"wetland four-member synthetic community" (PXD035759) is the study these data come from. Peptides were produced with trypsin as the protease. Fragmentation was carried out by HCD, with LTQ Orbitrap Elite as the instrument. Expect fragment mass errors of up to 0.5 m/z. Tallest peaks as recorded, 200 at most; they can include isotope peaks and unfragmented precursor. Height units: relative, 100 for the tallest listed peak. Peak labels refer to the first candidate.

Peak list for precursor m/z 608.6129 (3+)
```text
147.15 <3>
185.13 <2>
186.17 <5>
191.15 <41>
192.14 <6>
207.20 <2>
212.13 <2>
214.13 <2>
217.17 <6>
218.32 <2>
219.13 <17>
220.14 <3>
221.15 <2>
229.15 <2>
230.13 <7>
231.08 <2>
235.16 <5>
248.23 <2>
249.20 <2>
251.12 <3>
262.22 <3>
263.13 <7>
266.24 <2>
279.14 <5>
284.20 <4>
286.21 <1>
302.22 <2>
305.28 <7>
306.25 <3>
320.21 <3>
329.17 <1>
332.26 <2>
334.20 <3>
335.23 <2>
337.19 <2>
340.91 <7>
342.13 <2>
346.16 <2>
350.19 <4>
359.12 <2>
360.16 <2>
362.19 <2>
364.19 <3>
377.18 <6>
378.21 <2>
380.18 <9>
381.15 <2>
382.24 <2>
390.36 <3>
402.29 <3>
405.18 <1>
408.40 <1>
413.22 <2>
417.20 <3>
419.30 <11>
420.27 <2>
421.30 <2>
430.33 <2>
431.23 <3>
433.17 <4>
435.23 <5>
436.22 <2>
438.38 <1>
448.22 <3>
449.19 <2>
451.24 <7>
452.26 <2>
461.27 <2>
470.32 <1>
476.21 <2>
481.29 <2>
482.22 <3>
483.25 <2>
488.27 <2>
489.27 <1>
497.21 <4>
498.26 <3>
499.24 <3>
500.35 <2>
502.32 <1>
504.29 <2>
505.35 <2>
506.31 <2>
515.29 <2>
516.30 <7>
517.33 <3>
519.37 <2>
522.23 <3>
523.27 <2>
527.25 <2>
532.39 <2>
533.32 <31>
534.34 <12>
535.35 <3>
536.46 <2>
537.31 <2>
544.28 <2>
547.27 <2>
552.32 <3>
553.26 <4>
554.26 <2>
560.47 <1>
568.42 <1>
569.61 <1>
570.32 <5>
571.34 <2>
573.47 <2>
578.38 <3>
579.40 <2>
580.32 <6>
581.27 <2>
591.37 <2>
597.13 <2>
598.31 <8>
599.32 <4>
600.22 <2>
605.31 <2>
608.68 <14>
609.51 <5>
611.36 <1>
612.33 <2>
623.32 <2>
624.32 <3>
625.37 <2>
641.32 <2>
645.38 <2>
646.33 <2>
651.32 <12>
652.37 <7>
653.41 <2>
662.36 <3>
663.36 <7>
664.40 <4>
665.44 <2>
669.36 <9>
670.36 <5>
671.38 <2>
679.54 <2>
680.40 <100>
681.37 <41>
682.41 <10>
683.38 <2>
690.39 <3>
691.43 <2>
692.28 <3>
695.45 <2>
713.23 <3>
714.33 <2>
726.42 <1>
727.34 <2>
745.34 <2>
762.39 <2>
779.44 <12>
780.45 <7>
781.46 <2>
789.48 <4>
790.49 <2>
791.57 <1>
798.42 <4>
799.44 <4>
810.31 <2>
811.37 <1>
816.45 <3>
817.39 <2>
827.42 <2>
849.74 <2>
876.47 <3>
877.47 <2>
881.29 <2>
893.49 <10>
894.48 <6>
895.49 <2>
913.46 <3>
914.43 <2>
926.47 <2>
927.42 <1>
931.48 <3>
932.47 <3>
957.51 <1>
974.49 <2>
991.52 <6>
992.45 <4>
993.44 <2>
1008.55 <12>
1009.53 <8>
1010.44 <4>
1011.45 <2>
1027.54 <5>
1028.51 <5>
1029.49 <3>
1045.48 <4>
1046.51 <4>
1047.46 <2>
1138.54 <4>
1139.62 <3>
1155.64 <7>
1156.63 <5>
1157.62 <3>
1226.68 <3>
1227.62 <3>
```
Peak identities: 680.40 -> y6, 681.37 -> y6 isotope, 191.15 -> a2, 533.32 -> y5, 219.13 -> b2, 651.32 -> b6-H2O, 534.34 -> y5 isotope, 779.44 -> y7, 1008.55 -> y9, 419.30 -> y4, 893.49 -> y8, 669.36 -> b6, 1009.53 -> y9 isotope, 598.31 -> b5, 305.28 -> y3, 780.45 -> y7 isotope, 1155.64 -> y10, 894.48 -> y8 isotope, 580.32 -> b5-H2O, 670.36 -> b6 isotope, 1156.63 -> y10 isotope, 435.23 -> b4, 798.42 -> b7-H2O, 1045.48 -> b9, 1046.51 -> b9 isotope, 931.48 -> b8, 320.21 -> b3, 662.36 -> y6-H2O, 816.45 -> b7, 147.15 -> y1, 417.20 -> b4-H2O, 1226.68 -> y11, 248.23 -> y2, 420.27 -> y4 isotope, 581.27 -> b5-H2O isotope, 436.22 -> b4 isotope, 817.39 -> b7 isotope
Peptide candidates:
1. AFTDYAFDNVFNNGTK - near certain
Modified residues: none
Chemical formula: C83H114N20O27
Share of listed intensity explained: 48%
Bond coverage: 14 of 15
Protein match: Pyrrolo-quinoline quinone (Ccel_2463, B8I627)
Measured neutral mass: 1822.817 Da
Order taken from the database: A1-F2